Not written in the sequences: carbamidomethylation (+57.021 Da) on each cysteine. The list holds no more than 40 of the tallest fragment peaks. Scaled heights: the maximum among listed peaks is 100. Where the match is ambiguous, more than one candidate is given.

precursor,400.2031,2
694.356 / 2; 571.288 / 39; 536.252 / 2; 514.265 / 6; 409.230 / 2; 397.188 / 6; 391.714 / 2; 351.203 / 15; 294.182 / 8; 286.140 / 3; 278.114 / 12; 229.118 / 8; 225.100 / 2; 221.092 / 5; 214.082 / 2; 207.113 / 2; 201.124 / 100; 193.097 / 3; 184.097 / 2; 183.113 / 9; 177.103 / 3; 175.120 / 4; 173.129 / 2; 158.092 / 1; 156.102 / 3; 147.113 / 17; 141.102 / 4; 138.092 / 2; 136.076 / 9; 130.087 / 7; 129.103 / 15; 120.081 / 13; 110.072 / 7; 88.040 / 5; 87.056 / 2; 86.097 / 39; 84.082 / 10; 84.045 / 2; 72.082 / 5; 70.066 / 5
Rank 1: DLGYGFK 0.99
Calculated monoisotopic mass: 798.3912 Da | Intensity explained: 82% | Backbone bonds with an ion: 5 of 6 | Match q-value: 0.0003 | From protein: Uncharacterized protein (SMACR_03561, A0A8S9A7P5) | Position in protein: 72-78 | Organism: Sordaria macrospora | Observed mass: 798.392 Da
Fragment assignments:
m/z 147.113: y1
m/z 294.182: y2
m/z 351.203: y3
m/z 514.265: y4
m/z 571.288: y5
m/z 229.118: b2
m/z 286.140: b3
m/z 129.103: y1-H2O
m/z 130.087: y1-NH3
m/z 88.040: a1
m/z 201.124: a2
m/z 193.097: internal GY-CO
m/z 221.092: internal GY
m/z 278.114: internal GYG
m/z 84.082: imm(K-NH3)
m/z 86.097: imm(L/I)
m/z 120.081: imm(F)
m/z 136.076: imm(Y)

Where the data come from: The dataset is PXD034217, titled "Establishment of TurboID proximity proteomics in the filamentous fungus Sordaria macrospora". The specimen is from Sordaria macrospora. Mycelium ground in liquid nitrogen, lysed, SDS-denatured; biotinylated proteins enriched on Strep-Tactin Sepharose, short SDS-PAGE, in-gel trypsin digest, C18 StageTips; nanoLC C18 50 cm, Q Exactive HF, HCD, label-free quantification (MaxQuant). Digestion enzyme: trypsin. Which instrument? Q Exactive HF. Fragment m/z values are singly charged equivalents where a charge could be assigned, and as recorded otherwise.